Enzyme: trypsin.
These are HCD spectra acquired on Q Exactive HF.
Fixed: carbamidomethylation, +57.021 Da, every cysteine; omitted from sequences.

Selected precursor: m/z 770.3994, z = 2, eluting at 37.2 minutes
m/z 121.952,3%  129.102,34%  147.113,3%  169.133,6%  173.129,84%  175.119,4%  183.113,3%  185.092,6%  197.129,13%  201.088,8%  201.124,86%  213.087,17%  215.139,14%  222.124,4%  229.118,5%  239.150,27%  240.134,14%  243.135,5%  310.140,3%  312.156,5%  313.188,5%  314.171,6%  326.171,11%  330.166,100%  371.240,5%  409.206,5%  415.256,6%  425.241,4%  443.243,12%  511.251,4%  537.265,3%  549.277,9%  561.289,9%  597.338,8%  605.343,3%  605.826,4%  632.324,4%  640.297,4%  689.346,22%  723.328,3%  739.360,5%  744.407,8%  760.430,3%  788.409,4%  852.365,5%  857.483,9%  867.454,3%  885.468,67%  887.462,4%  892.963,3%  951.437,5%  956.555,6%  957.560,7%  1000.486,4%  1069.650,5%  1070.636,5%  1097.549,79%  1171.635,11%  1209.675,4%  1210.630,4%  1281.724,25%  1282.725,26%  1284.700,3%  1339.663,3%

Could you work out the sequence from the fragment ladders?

Precursor m/z 770.3994 at 2+ works out to 1538.784 Da neutral mass.

y series | from C-terminus | start H2O + H+ (19.018):
y1 147.113: +128.095 = K
y ion 561.289: +414.176 = unidentified residues
y ion 632.324: +71.035 = A
y ion 689.346: +57.022 = G
y ion 788.409: +99.063 = V
y ion 885.468: +97.059 = P
y ion 1000.486: +115.018 = D
y ion 1097.549: +97.063 = P
y ion 1210.630: +113.081 = L/I
y ion 1339.663: +129.033 = E
Remainder from the last y ion to MH+: 200.13 = a gap consistent with L/I + S, or T + V

b series, N-terminal residue first, counted from a proton (1.007):
b2 201.124: +200.117 = a gap consistent with L/I + S, or T + V
b3 330.166: +129.042 = E

These singly charged ions give only part of the sequence: <200.117>ELPDPVGA<414.176>K. Each L may be isoleucine.

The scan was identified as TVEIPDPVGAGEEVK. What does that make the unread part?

200.117 = TV (calculated 200.116)
414.176 = GEEV (calculated 414.175)
The peptide's calculated mass is 1538.783 Da.

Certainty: 0.99
Fragment ions:
129.102	y1-H2O
147.113	y1
169.133	internal-PV-CO
173.129	a2
183.113	b2-H2O
185.092	internal-PD-CO
197.129	internal-PV
201.124	b2
213.087	internal-PD
215.139	internal-EI-CO
229.118	internal-VE
243.135	internal-EI
310.140	internal-PDP
312.156	b3-H2O
326.171	internal-IPD
330.166	b3
409.206	internal-PDPV
425.241	b4-H2O
511.251	internal-PVGAGE
537.265	internal-PDPVGA
549.277	y11²⁺
561.289	y5
605.826	y12²⁺
632.324	y6
689.346	y7
788.409	y8
867.454	y9-H2O
885.468	y9
1000.486	y10
1097.549	y11
1210.630	y12
1339.663	y13
Another precursor seems to contribute: QKPDIVLFPEPVR (2+, m/z 769.45): y1 175.119, y3 371.240, y5 597.338, y6 744.407, y7 857.483, y8 956.555, y11 1281.724